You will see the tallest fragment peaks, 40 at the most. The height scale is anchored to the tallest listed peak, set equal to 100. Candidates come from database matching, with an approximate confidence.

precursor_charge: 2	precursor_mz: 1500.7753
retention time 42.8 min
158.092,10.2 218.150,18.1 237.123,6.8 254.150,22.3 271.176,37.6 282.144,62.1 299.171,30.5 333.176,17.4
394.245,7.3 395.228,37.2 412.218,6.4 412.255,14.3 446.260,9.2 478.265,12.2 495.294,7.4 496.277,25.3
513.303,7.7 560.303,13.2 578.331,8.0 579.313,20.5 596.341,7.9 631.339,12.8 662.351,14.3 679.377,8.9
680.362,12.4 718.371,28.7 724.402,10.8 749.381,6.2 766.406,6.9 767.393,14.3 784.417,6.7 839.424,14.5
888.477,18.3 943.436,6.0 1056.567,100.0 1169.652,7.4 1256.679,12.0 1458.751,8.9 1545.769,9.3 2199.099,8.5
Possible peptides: {"(cam)-QILTTTSPSLNELSSDSLPAGLSANIDAK": "70%"}
Neutral mass: 2999.536 Da
Peak assignments:
158.092 a1
218.150 y2
271.176 a2
282.144 b2-NH3
299.171 b2
333.176 y3
394.245 b3-H2O
395.228 b3-NH3
412.218 internal PSLN
412.255 b3
446.260 y4
495.294 b4-H2O
496.277 b4-NH3
513.303 b4
560.303 y5
596.341 b5-H2O
631.339 y6
718.371 y7
784.417 b7-H2O
888.477 y9
1056.567 y11
1169.652 y12
1256.679 y13
1458.751 y15
1545.769 y16
2199.099 y22

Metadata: Sample organism: Macrostomum lignano. Experimental condition: strain: DV1; material: adhesive footprints. The protein sample was treated with trypsin for digestion. Note that the data were acquired on Q Exactive with HCD fragmentation.